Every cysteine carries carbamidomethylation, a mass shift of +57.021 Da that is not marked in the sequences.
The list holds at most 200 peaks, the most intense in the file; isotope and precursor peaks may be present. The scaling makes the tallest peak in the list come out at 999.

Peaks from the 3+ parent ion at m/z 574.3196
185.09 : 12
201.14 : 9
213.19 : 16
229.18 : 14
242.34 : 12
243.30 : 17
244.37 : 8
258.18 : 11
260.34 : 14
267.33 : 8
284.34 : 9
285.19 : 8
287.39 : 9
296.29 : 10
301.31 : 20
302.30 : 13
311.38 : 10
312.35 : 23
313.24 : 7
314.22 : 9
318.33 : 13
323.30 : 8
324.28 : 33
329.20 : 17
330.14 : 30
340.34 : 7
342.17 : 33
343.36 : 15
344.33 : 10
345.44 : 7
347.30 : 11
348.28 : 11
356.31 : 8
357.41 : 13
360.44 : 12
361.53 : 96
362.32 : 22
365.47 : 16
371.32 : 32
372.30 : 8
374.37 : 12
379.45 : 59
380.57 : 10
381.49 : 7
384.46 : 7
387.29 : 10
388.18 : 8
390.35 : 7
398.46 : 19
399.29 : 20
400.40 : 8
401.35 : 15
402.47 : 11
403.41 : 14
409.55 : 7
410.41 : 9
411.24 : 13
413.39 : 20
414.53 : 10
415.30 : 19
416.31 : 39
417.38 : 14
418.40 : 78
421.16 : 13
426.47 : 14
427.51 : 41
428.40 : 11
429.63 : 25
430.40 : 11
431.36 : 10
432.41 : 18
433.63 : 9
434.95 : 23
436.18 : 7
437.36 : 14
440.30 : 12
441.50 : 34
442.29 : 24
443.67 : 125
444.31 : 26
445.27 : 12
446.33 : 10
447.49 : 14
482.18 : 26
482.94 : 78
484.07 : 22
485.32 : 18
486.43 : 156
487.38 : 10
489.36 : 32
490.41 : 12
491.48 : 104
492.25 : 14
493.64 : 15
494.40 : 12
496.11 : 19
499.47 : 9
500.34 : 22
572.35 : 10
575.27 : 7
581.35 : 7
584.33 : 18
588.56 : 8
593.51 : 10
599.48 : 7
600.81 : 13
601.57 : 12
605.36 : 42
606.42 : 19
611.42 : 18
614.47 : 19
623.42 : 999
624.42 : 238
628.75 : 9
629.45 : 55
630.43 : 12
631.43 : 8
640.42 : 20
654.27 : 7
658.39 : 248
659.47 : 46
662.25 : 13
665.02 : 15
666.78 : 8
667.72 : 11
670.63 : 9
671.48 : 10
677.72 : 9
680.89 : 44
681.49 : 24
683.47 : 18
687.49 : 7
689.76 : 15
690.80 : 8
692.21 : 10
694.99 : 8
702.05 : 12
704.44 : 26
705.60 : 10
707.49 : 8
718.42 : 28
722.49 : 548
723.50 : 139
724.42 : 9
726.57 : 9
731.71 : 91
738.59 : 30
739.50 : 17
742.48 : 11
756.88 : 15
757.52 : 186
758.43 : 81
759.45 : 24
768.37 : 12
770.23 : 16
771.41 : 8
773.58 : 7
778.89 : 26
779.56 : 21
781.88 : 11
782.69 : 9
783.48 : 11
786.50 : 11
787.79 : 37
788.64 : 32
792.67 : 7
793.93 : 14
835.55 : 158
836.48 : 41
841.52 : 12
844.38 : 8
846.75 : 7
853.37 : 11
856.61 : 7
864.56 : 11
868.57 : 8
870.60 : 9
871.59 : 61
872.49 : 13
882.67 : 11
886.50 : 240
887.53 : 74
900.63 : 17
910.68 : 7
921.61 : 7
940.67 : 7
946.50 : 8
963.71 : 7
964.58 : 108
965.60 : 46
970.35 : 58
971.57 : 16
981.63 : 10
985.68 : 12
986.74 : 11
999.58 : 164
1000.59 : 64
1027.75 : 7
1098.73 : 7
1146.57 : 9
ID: KEASELVELVFDTLK (confidence 99%)
Calculated mass: 1719.9295 Da
Mass error: +4.4 ppm
Measured neutral mass: 1719.937 Da
Order not fixed by the main ion series: K1-S4, E5-L6, F11-D12, L14-K15
Assignments: 623.42 y5 | 722.49 y6 | 658.39 b6 | 886.50 b8 | 624.42 y5 iso1 | 757.52 b7 | 999.58 b9 | 835.55 y7 | 723.50 y6 iso1 | 443.67 b8 2+ | 964.58 y8 | 491.48 b9-H2O 2+ | 731.71 b13 2+ | 758.43 b7 iso1 | 418.40 y7 2+ | 482.94 y8 2+ | 887.53 b8 iso1 | 1000.59 b9 iso1 | 379.45 b7 2+ | 965.60 y8 iso1 | 659.47 b6 iso1 | 680.89 b12 2+ | 605.36 y5-H2O | 836.48 y7 iso1 | 416.31 b4 | 704.44 y6-H2O | 500.34 b9 2+ | 399.29 b4-NH3 | 640.42 b6-H2O | 606.42 y5-H2O iso1 | 417.38 b4 iso1 | 705.60 y6-H2O iso1

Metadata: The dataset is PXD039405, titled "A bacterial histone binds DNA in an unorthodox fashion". Sample conditions: organism: Bdellovibrio bacteriovorus; material: cells; extract: sucrose gradient top fraction (soluble cytosolic proteins); method: LTQ Orbitrap Velos, CID, 120 min stepped gradient. Proteins were subjected to digestion with trypsin. The data were collected using CID fragmentation. Expect fragment mass errors of up to 0.5 m/z.